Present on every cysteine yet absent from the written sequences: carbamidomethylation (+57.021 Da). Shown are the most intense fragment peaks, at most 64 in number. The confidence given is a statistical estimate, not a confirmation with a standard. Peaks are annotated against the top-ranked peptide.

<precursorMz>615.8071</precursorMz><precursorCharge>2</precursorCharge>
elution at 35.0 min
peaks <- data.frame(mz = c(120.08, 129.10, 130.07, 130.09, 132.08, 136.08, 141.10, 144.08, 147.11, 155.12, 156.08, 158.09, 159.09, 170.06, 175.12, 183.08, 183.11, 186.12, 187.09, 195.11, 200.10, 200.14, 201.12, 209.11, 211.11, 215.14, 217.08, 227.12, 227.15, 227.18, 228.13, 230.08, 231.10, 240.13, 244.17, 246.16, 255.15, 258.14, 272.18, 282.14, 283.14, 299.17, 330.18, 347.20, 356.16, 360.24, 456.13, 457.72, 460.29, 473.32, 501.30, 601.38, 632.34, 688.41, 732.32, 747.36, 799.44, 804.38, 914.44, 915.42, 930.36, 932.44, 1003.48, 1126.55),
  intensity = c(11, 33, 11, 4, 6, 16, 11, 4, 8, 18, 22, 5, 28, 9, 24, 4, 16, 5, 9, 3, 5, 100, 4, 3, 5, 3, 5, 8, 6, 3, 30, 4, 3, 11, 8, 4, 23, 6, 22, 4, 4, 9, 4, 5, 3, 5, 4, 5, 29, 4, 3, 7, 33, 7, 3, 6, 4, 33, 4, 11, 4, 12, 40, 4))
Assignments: 200.14 is a2; 1003.48 is y10; 632.34 is y6; 804.38 is y8; 228.13 is b2; 460.29 is y4; 175.12 is y1; 932.44 is y9; 915.42 is y9-NH3; 299.17 is b3; 747.36 is y7; 211.11 is b2-NH3; 347.20 is y3; 200.10 is AQ internal; 158.09 is y1-NH3; 457.72 is y9-H2O^2+; 246.16 is y2; 230.08 is GDG internal; 330.18 is y3-NH3; 282.14 is b3-NH3; 914.44 is y9-H2O; 215.14 is LT internal
Proposed peptide: NIAQGDGDLTAR, secure, 99%
Share of listed intensity explained: 50%
Bond coverage: 9 of 11
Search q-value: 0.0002
Protein match: Methyl-accepting chemotaxis protein (TDE_0640, Q73Q04)
Taxon: Treponema denticola
Observed mass: 1229.600 Da
Order not fixed by the main ion series: N1-I2, G7-D8

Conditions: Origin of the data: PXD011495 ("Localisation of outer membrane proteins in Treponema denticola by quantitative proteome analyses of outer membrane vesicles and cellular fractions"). Sample origin: Treponema denticola ATCC 35405. Conditions of this sample: strain: ATCC 35405. The sample was digested using trypsin. Note that the instrument was Q Exactive.